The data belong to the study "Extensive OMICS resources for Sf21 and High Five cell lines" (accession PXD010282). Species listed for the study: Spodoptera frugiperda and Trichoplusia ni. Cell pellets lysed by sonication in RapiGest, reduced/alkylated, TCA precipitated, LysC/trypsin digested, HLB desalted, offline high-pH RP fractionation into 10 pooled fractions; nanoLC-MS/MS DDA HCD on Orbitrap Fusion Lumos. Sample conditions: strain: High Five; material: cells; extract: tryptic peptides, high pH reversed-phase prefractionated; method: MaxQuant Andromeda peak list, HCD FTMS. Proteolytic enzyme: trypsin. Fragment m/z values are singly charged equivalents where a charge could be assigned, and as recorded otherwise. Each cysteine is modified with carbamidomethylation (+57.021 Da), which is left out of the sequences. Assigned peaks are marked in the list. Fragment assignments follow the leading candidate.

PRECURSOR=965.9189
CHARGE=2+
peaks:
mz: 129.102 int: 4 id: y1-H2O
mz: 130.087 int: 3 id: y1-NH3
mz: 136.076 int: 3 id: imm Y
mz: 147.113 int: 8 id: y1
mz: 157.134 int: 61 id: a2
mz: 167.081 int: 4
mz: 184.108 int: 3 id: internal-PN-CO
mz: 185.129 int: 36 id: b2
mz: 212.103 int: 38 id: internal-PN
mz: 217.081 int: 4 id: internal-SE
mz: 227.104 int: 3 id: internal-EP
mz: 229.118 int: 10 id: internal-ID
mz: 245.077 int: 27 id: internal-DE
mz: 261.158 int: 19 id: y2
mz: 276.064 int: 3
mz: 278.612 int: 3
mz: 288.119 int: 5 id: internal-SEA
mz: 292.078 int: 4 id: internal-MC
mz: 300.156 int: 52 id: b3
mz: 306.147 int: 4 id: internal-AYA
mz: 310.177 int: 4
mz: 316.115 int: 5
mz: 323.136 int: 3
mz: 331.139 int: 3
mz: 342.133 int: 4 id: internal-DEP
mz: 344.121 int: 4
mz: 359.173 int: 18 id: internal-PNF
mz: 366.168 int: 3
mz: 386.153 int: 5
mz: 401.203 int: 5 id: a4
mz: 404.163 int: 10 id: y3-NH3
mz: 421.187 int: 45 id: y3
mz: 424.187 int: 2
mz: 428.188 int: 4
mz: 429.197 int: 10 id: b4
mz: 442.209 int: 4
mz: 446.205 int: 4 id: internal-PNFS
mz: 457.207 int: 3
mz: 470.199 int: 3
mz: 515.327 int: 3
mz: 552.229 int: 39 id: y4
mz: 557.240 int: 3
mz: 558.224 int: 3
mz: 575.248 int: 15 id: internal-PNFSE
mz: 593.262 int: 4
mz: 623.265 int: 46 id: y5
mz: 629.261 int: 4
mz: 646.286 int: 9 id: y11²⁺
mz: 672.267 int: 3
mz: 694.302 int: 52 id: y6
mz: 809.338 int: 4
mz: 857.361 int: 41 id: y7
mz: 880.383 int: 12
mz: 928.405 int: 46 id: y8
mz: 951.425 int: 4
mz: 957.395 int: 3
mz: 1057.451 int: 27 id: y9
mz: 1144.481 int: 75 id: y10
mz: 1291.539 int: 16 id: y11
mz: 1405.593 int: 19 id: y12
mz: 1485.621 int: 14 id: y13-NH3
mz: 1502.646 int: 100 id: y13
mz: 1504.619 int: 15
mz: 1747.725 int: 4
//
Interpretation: AIDEPNFSEAYAAMCNK - near certain
Mods: only the fixed ones
Elemental formula: C82H123N21O29S2
Calculated monoisotopic mass: 1929.8237 Da
Matched intensity: 89%
Protein's organism: Trichoplusia ni
Residues the ladder does not order: A1-I2